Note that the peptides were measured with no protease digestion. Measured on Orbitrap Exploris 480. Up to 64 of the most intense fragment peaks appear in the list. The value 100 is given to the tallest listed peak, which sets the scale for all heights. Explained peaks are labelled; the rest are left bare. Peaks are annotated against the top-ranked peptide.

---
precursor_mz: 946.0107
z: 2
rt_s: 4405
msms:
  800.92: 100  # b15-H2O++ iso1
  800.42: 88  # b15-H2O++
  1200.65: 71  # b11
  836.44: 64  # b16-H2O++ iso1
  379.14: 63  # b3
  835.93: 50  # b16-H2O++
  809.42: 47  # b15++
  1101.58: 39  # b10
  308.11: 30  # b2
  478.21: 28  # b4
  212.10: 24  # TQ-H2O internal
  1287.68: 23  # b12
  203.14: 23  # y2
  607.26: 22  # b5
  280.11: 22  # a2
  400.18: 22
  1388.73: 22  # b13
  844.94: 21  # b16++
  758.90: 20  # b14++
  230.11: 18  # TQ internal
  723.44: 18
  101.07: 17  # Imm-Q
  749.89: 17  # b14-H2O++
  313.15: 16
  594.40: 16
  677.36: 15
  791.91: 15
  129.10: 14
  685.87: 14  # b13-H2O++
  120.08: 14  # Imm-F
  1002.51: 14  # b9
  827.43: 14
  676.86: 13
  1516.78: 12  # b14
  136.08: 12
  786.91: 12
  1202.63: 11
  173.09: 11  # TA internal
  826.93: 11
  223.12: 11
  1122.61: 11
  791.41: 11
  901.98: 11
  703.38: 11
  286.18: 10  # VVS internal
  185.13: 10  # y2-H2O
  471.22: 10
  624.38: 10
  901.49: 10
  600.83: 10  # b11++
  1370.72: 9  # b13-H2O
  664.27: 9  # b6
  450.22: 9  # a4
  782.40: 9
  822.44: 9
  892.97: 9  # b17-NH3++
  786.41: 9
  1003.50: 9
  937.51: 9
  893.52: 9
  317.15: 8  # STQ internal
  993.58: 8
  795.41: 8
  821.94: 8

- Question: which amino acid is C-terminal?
  Alanine, symbol A.

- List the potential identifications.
  C(+57.02)FAVEGPKLVVSTQTALA
Match confidence: 90%

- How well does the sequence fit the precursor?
  Error +7.8 ppm vs. calculated m/z 946.0033.

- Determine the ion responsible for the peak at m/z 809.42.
  m/z 809.42: b15++, the first 15 residues (CFAVEGPKLVVSTQT), charge 2+.

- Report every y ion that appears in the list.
  y2.

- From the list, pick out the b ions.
  b2, b3, b4, b5, b6, b9, b10, b11, b12, b13, b14, b15 and b16.